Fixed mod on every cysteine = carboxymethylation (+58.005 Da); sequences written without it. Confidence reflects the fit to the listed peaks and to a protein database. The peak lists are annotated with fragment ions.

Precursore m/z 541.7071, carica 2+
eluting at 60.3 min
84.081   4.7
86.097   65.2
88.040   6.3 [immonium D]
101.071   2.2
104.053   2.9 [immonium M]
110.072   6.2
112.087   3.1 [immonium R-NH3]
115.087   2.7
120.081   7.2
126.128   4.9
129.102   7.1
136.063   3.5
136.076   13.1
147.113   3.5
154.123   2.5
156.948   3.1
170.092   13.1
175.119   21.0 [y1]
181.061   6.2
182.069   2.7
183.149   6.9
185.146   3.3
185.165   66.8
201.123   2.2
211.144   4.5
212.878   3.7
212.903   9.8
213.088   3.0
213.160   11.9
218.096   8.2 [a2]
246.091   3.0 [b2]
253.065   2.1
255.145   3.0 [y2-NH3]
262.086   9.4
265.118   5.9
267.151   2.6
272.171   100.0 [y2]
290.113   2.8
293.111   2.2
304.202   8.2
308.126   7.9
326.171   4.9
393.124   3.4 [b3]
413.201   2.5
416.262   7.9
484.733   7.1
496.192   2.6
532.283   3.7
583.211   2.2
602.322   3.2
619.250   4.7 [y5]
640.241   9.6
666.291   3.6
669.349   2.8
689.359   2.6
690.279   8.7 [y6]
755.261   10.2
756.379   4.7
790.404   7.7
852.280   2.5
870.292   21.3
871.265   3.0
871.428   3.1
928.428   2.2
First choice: NMM(ox)AACDPR [moderate] or NM(ox)MAACDPR [very low]
Neutral mass: 1081.400 Da

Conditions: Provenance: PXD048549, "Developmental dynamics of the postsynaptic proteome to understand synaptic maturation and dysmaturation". Organisms in this study: Callithrix jacchus and Mus musculus. Experimental condition: health: normal; time: adult; extract: postsynaptic density fraction. The enzyme used for digestion was trypsin. The instrument in this experiment was Q Exactive HF-X; ions were fragmented by HCD.